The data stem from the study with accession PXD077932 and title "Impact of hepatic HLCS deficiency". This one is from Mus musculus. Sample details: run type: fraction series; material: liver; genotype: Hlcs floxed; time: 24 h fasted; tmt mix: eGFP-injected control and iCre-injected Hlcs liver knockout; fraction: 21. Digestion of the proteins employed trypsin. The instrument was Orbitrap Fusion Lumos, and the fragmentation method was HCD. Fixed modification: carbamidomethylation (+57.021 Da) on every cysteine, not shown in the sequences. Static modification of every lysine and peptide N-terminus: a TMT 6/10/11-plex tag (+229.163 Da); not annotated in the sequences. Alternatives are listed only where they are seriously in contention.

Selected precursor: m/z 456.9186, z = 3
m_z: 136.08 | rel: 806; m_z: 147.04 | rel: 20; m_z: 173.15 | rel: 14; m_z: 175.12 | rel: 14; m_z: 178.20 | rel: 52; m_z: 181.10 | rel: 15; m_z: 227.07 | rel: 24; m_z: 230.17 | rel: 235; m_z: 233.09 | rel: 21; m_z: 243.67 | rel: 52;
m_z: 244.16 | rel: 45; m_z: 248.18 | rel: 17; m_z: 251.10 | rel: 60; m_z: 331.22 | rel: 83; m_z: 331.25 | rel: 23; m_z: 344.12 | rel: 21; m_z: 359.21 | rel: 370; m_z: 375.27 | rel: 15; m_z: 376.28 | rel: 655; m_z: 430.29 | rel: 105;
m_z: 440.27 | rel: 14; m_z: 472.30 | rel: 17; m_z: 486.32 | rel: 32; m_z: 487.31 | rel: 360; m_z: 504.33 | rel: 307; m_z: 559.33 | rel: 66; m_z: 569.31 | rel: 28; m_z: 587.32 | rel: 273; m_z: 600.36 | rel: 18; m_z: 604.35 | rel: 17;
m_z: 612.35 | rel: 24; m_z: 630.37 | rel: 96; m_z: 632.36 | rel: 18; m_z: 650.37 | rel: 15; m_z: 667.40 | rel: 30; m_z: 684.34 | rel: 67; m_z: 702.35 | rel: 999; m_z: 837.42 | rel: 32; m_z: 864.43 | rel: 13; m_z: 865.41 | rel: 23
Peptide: EVEDYQK 95%
Mods: only the fixed ones | Elemental formula: C55[13C]8H99N11[15N]2O20 | Error: +0.1 ppm | Explained intensity: 89% | Bonds covered: 5 of 6 | Organism: Mus musculus | Measured neutral mass: 1367.734 Da
Interpreted peaks:
m_z: 136.08 | rel: 806 | id: imm(Y); m_z: 147.04 | rel: 20 | id: unassigned; m_z: 173.15 | rel: 14 | id: unassigned; m_z: 175.12 | rel: 14 | id: unassigned; m_z: 178.20 | rel: 52 | id: unassigned; m_z: 181.10 | rel: 15 | id: unassigned; m_z: 227.07 | rel: 24 | id: unassigned; m_z: 230.17 | rel: 235 | id: tag ion; m_z: 233.09 | rel: 21 | id: unassigned; m_z: 243.67 | rel: 52 | id: unassigned;
m_z: 244.16 | rel: 45 | id: y2-NH3++; m_z: 248.18 | rel: 17 | id: unassigned; m_z: 251.10 | rel: 60 | id: unassigned; m_z: 331.22 | rel: 83 | id: a1+; m_z: 331.25 | rel: 23 | id: unassigned; m_z: 344.12 | rel: 21 | id: unassigned; m_z: 359.21 | rel: 370 | id: b1+; m_z: 375.27 | rel: 15 | id: unassigned; m_z: 376.28 | rel: 655 | id: y1+; m_z: 430.29 | rel: 105 | id: a2+;
m_z: 440.27 | rel: 14 | id: b2-H2O+; m_z: 472.30 | rel: 17 | id: unassigned; m_z: 486.32 | rel: 32 | id: y2-H2O+; m_z: 487.31 | rel: 360 | id: y2-NH3+; m_z: 504.33 | rel: 307 | id: y2+; m_z: 559.33 | rel: 66 | id: a3+; m_z: 569.31 | rel: 28 | id: b3-H2O+; m_z: 587.32 | rel: 273 | id: b3+; m_z: 600.36 | rel: 18 | id: unassigned; m_z: 604.35 | rel: 17 | id: unassigned;
m_z: 612.35 | rel: 24 | id: unassigned; m_z: 630.37 | rel: 96 | id: unassigned; m_z: 632.36 | rel: 18 | id: unassigned; m_z: 650.37 | rel: 15 | id: y3-NH3+; m_z: 667.40 | rel: 30 | id: y3+; m_z: 684.34 | rel: 67 | id: b4-H2O+; m_z: 702.35 | rel: 999 | id: b4+; m_z: 837.42 | rel: 32 | id: a5+; m_z: 864.43 | rel: 13 | id: unassigned; m_z: 865.41 | rel: 23 | id: b5+